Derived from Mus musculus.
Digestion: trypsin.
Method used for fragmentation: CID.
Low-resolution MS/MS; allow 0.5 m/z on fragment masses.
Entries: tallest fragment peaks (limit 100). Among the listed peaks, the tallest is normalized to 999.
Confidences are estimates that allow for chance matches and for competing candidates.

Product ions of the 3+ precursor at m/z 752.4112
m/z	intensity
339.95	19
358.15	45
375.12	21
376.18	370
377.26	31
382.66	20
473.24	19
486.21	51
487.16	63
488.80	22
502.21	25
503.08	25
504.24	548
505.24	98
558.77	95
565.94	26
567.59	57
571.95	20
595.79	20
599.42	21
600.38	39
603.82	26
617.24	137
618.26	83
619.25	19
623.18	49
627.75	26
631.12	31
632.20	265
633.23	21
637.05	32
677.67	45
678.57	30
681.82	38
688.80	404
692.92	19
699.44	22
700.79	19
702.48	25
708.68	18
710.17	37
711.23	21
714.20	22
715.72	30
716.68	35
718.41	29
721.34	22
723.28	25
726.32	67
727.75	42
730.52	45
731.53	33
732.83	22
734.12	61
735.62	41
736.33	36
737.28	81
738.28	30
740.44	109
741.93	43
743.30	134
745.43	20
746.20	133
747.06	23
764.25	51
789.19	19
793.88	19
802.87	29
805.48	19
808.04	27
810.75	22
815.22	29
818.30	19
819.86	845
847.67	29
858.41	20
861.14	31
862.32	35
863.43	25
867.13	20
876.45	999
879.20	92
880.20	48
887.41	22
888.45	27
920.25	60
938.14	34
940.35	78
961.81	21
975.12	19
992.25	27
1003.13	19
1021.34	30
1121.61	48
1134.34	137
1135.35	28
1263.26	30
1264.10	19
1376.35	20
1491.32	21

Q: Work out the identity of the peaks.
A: 376.18 -> y(1), 504.24 -> y(2), 617.24 -> y(3), 764.25 -> y(4), 879.20 -> y(5), 1121.61 -> y(7), 631.12 -> b(3), 789.19 -> b(5), 920.25 -> b(6), 1021.34 -> b(7), 1134.34 -> b(8), 632.20 -> b(9)²⁺, 688.80 -> b(10)²⁺, 819.86 -> b(12)²⁺, 876.45 -> b(13)²⁺, 558.77 -> b(8)-H2O²⁺, 737.28 -> b(11)-H2O²⁺, 377.26 -> y(1) iso1, 505.24 -> y(2) iso1, 880.20 -> y(5) iso1, 1135.35 -> b(8) iso1

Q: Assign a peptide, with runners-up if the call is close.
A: [TMT6plex]-QC[Carbamidomethyl]IGTMTIEIDFLQK[TMT6plex] (0.99)

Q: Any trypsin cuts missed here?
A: Missed cleavages: none.

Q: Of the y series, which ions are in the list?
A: y1, y2, y3, y4, y5 and y7.